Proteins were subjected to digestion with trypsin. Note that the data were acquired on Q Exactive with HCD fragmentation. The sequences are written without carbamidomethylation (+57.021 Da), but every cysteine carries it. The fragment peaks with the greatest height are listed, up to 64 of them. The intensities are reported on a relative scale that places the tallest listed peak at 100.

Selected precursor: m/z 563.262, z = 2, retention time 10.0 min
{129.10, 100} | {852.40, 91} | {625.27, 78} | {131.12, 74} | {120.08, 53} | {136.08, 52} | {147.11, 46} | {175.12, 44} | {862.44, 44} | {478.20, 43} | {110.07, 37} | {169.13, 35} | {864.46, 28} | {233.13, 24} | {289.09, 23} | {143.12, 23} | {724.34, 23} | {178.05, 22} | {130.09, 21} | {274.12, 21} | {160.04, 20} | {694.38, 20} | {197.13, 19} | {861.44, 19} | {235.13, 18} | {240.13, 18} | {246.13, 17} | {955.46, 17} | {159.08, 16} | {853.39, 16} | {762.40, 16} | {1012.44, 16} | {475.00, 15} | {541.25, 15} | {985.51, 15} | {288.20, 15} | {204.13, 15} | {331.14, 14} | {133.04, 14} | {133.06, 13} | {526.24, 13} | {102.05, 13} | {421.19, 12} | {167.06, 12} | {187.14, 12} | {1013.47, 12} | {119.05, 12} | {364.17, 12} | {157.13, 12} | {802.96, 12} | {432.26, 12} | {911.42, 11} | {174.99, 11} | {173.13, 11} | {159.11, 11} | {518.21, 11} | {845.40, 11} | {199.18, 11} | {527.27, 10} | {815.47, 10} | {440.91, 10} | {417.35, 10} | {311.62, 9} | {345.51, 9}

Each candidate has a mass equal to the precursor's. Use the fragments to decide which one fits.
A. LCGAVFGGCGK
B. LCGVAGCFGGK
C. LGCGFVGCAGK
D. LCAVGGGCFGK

Choice A (LCGAVFGGCGK).

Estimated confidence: secure, 99%
Assignments:
147.11 y1
204.13 y2
364.17 y3
421.19 y4
478.20 y5
625.27 y6
724.34 y7
852.40 y9
1012.44 y10
274.12 b2
331.14 b3
129.10 y1-H2O
130.09 y1-NH3
246.13 a2
289.09 int(CGA)
120.08 imm. F
133.04 imm. C(cam)